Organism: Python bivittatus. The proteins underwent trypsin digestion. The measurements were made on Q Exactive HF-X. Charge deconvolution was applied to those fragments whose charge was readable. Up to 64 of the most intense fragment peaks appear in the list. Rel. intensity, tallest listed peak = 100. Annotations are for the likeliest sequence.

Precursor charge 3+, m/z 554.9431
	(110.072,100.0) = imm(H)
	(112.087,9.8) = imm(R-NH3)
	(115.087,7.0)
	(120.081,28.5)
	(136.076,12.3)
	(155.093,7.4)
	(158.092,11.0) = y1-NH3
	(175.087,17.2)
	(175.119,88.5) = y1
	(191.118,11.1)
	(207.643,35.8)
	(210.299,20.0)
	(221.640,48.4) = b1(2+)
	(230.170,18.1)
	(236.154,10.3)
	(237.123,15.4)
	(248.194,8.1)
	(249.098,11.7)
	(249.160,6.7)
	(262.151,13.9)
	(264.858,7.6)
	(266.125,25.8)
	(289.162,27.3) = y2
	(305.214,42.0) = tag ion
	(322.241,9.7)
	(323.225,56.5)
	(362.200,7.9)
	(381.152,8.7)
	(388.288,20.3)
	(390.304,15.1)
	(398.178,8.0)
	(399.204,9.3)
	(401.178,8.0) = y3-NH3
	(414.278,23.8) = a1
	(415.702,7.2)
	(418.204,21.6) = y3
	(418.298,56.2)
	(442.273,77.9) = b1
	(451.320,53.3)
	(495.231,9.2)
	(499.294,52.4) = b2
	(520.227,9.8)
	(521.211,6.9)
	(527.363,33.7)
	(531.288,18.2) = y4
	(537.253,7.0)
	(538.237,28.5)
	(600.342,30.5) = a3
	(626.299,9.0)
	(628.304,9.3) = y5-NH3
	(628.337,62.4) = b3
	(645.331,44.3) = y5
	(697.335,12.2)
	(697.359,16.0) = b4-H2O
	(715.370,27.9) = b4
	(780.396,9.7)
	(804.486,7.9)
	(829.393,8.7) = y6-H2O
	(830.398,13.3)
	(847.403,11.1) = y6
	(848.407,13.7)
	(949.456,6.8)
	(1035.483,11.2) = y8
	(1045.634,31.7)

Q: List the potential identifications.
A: [TMTpro]-HGESTW[Oxidation]NLENR
Assignment confidence: 0.90

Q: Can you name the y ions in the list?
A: y1, y2, y3, y4, y5, y6 and y8.

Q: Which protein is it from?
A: Phosphoglycerate mutase (PGAM1, A0A9F2N4V8), residues 12 to 22.

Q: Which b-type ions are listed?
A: b1, b2, b3 and b4.

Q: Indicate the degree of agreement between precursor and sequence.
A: The calculated m/z comes out at 554.9434, for an error of -0.5 ppm.